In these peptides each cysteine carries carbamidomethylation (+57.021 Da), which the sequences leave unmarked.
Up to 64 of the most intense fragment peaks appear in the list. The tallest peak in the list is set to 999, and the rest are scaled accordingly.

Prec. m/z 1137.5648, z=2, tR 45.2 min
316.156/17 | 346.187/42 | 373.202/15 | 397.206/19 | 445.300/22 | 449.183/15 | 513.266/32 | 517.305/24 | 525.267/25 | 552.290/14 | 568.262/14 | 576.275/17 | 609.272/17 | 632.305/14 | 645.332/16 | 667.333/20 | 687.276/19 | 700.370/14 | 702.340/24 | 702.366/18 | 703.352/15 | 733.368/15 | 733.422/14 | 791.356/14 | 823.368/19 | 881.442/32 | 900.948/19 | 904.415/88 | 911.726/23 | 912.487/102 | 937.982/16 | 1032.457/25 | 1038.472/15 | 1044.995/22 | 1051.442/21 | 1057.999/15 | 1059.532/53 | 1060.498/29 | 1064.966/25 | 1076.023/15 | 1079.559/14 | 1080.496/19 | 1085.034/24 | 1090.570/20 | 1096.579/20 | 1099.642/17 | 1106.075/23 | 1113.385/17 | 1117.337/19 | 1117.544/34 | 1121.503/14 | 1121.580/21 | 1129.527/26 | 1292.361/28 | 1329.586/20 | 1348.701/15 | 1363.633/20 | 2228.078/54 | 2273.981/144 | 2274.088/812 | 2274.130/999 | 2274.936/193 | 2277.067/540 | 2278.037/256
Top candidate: GQDVIGYGNPITM[Oxidation]PIGEAVNGR
Reliability: 0.90
Modified residues: oxidation on M13
Chemical formula: C97H156N28O33S
Precursor mass error: +1.8 ppm
Bonds covered: 9 of 21
Source protein: ATP synthase subunit beta (atpD, A0A3M7TGU0)
Order taken from the database: G1-V4, G6-Y7, G8-N9, P10-T12, P14-I15, E17-V19, N20-R22
Peak labels: 346.187 y3, 645.332 y6, 702.366 y7, 912.487 y9, 1059.532 y10, 881.442 y17^2, 937.982 y18^2, 513.266 b5, 733.368 b7, 904.415 b9, 1096.579 y11-CH4SO, 552.290 b6-H2O, 2274.130 parent

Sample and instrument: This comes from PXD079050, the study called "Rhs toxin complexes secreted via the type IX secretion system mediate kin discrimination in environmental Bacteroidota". The sample is from Chryseobacterium nematophagum. Sample conditions: material: culture supernatant (secreted proteins); time: overnight culture; extract: TCA precipitation. The peptides come from proteins digested with trypsin. The measurements were made on timsTOF HT.